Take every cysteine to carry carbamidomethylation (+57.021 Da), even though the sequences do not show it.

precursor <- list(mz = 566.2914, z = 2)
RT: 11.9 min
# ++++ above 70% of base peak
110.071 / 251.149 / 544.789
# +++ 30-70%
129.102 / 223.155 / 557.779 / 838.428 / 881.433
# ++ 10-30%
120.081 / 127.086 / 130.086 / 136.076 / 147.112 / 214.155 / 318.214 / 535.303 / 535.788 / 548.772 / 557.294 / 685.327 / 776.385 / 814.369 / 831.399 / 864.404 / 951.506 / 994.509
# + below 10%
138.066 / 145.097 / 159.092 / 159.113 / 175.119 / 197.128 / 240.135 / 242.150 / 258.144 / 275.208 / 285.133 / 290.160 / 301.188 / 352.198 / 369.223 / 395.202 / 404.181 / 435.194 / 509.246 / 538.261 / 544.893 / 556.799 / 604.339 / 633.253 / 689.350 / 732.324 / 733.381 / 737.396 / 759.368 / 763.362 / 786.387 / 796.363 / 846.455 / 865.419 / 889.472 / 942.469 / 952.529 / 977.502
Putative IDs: {"HLTGEFEK[+43.0058]K": "90%"}
PTMs: carbamylation on K8 | Calculated monoisotopic mass: 1130.5720 Da | Error: -3.3 ppm | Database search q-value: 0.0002 | Precursor neutral mass: 1130.568 Da | Residues whose order the peaks leave open: G4-E5
Ions assigned:
- Imm-H, 110.071
- b2+, 251.149
- precursor-NH3++, 557.779
- a2+, 223.155
- y1-H2O+, 129.102
- y7+, 881.433
- y7-NH3+, 864.404
- y1+, 147.112
- b7+, 814.369
- y1-NH3+, 130.086
- y8+, 994.509
- Imm-F, 120.081
- b6+, 685.327
- y2+, 318.214
- y2-NH3+, 301.188
- b5+, 538.261
- b7-H2O+, 796.363
- b3+, 352.198
- y6-NH3+, 763.362

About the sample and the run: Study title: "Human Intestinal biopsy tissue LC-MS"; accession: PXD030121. Taxon: Homo sapiens. Cleaved with trypsin. Setup: Orbitrap Exploris 480, HCD.